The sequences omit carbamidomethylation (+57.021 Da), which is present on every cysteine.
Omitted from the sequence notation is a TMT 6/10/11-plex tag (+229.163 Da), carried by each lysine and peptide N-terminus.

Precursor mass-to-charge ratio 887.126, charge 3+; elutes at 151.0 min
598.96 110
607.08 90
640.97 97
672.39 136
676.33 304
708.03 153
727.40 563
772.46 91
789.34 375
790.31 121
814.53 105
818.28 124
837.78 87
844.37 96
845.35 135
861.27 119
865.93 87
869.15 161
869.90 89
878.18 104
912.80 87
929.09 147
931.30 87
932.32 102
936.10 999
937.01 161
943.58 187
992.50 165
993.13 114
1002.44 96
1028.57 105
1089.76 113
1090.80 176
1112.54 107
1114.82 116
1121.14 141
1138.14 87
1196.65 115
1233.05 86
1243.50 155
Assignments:
676.33	y6
789.34	y7
1196.65	b9
708.03	b11²⁺
936.10	b15²⁺
992.50	b16²⁺
1114.82	b18²⁺
1243.50	b21²⁺
772.46	b12²⁺ or y7-NH3
790.31	y7 isotope
Proposed peptides:
- SLPLQDELAFAEDLVLDEEGAR	possible, 60%
Precursor neutral mass: 2658.356 Da

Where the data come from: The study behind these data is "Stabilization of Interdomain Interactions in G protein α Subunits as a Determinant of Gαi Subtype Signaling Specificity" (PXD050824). Species sampled: Homo sapiens. Proximity-labeling proteomics compared the interaction partners of the closely related G protein subunits Gαi1 and Gαi2 to explain why Gαi1 engages targets such as PDZ-RhoGEF more strongly. Labeled proteins were digested on bead, multiplexed with TMT 11-plex and fractionated, so each run mixes all conditions. Digested with trypsin. Measured on Orbitrap Fusion (CID). The fragment scans are low resolution (about ±0.5 m/z).